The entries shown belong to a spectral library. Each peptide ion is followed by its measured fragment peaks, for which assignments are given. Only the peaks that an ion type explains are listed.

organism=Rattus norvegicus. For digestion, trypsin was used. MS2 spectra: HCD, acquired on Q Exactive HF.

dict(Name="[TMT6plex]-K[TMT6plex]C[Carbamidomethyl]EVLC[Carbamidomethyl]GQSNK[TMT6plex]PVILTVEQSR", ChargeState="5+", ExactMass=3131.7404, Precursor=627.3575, peak_list={101.071: (7, "imm(Q)"), 133.043: (9, "imm(C(cam))"), 169.134: (22, "int PV-28"), 175.119: (11, "y1"), 197.129: (19, "int PV"), 230.171: (32, "whole tag"), 310.212: (10, "int PVI"), 390.209: (20, "y3"), 438.756: (13, "b3(2+)"), 472.312: (7, "int NK[TMT6plex]"), 488.290: (29, "b4(2+)"), 519.253: (53, "y4"), 544.831: (52, "b5(2+)"), 559.339: (12, "int SNK[TMT6plex]"), 618.321: (48, "y5"), 624.848: (31, "b6(2+)"), 653.358: (24, "b7(2+)"), 664.706: (100, "b11(3+)"), 717.388: (23, "b8(2+)"), 719.369: (72, "y6"), 730.081: (50, "b13(3+)"), 767.774: (33, "b14(3+)"), 798.477: (41, "y12-17(2+)"), 805.475: (8, "b15(3+)"), 817.932: (10, "b10(2+)"), 832.455: (30, "y7"), 850.503: (11, "y13(2+)"), 945.532: (12, "y8"), 1141.660: (9, "y10")})
P(correct): 0.99